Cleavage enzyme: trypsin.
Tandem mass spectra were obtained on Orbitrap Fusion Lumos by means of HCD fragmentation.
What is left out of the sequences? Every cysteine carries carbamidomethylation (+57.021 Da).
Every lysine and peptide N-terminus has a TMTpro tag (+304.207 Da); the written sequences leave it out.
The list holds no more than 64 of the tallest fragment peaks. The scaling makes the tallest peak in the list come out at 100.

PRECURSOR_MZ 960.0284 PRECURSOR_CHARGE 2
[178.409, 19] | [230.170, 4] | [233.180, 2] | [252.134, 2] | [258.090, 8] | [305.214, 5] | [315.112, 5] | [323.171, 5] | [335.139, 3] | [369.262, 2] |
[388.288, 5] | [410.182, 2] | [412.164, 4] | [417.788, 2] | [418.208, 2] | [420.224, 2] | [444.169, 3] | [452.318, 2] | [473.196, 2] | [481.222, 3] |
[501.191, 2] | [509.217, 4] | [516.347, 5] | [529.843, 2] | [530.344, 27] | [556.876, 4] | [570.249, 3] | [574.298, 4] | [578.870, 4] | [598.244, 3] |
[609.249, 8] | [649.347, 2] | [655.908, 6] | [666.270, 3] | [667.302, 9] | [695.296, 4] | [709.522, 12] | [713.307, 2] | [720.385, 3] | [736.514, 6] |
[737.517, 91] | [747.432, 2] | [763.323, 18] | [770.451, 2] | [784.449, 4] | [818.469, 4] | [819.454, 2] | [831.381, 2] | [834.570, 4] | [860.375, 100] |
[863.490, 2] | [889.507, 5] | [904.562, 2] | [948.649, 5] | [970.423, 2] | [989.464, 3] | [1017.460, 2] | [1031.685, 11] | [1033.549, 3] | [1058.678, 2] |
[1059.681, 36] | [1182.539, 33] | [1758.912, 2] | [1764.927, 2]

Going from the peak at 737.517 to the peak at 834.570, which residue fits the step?
The separation is 97.053, consistent with proline (P) at residue mass 97.053.

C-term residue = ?
F, phenylalanine.

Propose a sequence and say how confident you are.
KPPQPPGPCWF
Probability: 0.99
Could also be: none

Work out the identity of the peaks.
| m/z | ion |
|---|---|
| 860.375 | y7+ |
| 737.517 | b1+ |
| 1059.681 | b4+ |
| 1182.539 | y10+ |
| 763.323 | y6+ |
| 709.522 | a1+ |
| 1031.685 | a4+ |
| 609.249 | y4+ |
| 258.090 | int. PC |
| 655.908 | b7++ |
| 323.171 | int. PPQ |
| 315.112 | int. GPC |
| 305.214 | cleaved tag |
| 509.217 | int. PPGPC |
| 574.298 | int. PPQPPG |
| 834.570 | b2+ |
| 695.296 | int. PPGPCW |
| 412.164 | int. PGPC |
| 578.870 | b5++ |
| 784.449 | b9++ |
| 598.244 | int. PGPCW |
| 666.270 | y5+ |
| 444.169 | int. PCW |
| 420.224 | int. PPQP |
| 501.191 | int. GPCW |
| 252.134 | int. PPG |

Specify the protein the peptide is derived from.
CWF19-like protein 1 (CWF19L1, Q69YN2), residues 320 to 330.

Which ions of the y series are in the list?
y4, y5, y6, y7 and y10.

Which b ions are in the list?
b1, b2, b4, b5, b7 and b9.